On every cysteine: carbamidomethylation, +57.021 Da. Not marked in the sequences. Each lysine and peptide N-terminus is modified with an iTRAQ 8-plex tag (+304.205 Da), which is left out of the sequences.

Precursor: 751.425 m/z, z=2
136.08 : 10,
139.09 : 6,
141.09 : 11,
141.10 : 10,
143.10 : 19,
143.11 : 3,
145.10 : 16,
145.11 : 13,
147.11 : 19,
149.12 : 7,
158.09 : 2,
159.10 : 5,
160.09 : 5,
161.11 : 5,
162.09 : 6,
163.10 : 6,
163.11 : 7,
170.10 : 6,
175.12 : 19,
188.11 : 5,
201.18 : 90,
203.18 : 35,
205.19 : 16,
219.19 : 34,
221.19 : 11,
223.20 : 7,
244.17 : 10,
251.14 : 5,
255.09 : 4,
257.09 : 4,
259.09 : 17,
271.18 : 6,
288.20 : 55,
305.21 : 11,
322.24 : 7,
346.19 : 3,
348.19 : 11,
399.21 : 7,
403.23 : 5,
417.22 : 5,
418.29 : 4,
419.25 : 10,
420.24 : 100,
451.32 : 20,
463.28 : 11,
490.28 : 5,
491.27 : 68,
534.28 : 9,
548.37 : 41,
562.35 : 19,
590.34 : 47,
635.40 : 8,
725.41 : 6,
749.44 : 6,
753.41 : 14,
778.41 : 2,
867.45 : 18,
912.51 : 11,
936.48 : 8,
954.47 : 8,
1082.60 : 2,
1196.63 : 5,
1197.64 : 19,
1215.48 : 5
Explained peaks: 136.08 immonium Y; 305.21 whole tag; 420.24 b_1; 451.32 y_1; 463.28 a_2; 491.27 b_2; 548.37 y_2; 562.35 a_3; 590.34 b_3; 635.40 y_3; 725.41 a_4; 749.44 y_4; 753.41 b_4; 867.45 b_5; 912.51 y_5; 936.48 b_6-H2O; 954.47 b_6; 1082.60 y_7
Best candidate: DAVYNSPK (prob. 99%)
Modifications: only the fixed ones
Chemical formula: C53[13C]14H108N16[15N]2O20
Intensity explained: 42%
Bond coverage: 7 of 7
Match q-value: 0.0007
Protein: Olfactomedin-like protein 1 (OLFML1, Q6UWY5)
Protein positions: 167-174
Organism: Homo sapiens
Residues the ladder does not order: none

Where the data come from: Species: Homo sapiens. Experimental condition: material: uterosacral ligament connective tissue. The enzyme used for digestion was trypsin. Analysis was carried out on Q Exactive.